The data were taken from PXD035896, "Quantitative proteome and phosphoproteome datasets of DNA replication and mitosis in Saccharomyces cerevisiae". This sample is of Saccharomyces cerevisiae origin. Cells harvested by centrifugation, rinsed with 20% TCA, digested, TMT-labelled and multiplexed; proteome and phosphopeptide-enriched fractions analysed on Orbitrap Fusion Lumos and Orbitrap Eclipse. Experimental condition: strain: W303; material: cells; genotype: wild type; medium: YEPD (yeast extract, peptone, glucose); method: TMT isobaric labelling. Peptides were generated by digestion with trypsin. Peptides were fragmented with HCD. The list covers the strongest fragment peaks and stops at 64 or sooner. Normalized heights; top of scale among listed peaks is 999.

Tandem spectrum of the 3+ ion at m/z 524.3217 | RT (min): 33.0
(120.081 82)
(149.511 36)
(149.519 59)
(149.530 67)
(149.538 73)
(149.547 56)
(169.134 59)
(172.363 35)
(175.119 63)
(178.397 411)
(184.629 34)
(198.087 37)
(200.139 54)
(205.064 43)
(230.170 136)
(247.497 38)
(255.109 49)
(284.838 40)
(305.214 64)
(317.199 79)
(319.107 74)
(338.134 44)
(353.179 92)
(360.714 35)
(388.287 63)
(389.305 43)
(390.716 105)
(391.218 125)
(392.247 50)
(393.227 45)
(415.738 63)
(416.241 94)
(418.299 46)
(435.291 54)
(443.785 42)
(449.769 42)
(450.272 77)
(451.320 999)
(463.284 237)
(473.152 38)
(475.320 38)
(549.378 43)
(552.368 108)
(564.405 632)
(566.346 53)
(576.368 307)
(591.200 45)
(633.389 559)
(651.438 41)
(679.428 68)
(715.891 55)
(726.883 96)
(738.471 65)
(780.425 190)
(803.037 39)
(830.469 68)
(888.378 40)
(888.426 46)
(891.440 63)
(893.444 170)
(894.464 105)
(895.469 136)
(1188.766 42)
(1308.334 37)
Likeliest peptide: [+304.2071]-SALGM[+15.9949]NLLK[+304.2071]
Confidence in the match: 0.99
Modifications: a TMTpro tag on the N-terminus, oxidation on M5 and a TMTpro tag on K9; Monoisotopic mass: 1569.9409 Da; Bonds covered: 8 of 8; Source protein: Uncharacterized protein YNL108C (YNL108C, P53929); Location: 173-181; Taxon: Saccharomyces cerevisiae
Peaks accounted for:
205.06 → int(GM[+15.9949])
305.21 → tag ion
319.11 → int(GM[+15.9949]N)
392.25 → b1
435.29 → a2
451.32 → y1
463.28 → b2
564.41 → y2
576.37 → b3
633.39 → b4
780.43 → b5
830.47 → b6-CH4SO
894.46 → b6